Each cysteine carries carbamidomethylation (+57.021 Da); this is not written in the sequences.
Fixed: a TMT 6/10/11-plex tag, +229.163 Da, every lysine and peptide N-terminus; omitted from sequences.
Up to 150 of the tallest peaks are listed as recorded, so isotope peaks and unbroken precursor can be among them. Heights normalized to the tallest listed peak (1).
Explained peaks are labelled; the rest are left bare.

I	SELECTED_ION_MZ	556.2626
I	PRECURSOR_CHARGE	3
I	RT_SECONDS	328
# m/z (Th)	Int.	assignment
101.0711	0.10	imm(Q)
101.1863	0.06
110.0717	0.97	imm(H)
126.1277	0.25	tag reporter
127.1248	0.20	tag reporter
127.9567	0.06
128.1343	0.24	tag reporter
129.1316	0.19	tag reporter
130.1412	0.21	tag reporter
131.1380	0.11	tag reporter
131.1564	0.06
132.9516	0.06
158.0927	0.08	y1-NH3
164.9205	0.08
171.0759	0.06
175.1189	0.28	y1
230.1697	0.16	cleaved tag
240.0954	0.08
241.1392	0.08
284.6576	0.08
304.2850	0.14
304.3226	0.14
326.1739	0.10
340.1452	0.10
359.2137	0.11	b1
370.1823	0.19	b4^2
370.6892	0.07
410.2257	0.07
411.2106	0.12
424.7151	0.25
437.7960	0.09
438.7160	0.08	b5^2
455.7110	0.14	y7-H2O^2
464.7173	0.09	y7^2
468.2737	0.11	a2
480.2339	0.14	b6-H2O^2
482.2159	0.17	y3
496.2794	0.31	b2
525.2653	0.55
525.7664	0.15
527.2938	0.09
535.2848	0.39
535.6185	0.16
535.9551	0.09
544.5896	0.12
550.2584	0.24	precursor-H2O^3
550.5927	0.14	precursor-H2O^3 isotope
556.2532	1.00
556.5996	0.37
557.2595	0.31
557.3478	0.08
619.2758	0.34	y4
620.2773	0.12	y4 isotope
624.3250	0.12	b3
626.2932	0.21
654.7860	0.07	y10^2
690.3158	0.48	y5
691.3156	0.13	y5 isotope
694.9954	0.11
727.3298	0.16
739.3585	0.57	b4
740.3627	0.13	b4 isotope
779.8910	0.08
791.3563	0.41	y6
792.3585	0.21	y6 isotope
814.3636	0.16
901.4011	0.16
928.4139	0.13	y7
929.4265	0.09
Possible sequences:
- EHQDHTAHCFR 99%
Chemical formula: C67[13C]4H104N23[15N]O21S
Monoisotopic mass: 1665.7633 Da
Error: +1.6 ppm
Bonds covered: 9 of 10
Protein: ATP-binding cassette, subfamily A (ABC1), member 8a (Abca8a, D3ZCF8)
Position in protein: 159-169
Species: Rattus norvegicus
Precursor neutral mass: 1665.766 Da
Order taken from the database: C9-F10

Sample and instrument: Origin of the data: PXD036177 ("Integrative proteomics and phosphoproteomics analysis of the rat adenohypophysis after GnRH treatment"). The material is from Rattus norvegicus. Sample details: material: adenohypophysis; multiplexed conditions: negative control and GnRH (gonadorelin) treated. The protease used was trypsin. Mass spectrometer: Q Exactive HF. Fragmentation method: HCD.